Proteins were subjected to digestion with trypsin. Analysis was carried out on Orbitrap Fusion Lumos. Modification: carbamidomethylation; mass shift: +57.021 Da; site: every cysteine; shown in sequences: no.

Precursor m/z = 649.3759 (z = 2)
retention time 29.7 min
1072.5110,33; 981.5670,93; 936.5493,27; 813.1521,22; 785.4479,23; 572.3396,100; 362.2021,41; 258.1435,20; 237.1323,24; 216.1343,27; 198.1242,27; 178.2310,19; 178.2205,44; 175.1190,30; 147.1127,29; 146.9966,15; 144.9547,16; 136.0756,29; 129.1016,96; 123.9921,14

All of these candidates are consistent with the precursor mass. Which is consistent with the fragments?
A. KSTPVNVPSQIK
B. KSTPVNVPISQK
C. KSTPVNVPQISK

It is B, KSTPVNVPISQK. Counting the matched b and y ions gives 5 for A, 7 for B and 5 for C.

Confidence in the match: very high
Peak assignments:
129.1016 → y1-H2O
147.1127 → y1
198.1242 → b2-H2O
216.1343 → b2
258.1435 → y2-NH3
362.2021 → y3
572.3396 → y5
785.4479 → y7
936.5493 → b9
981.5670 → y9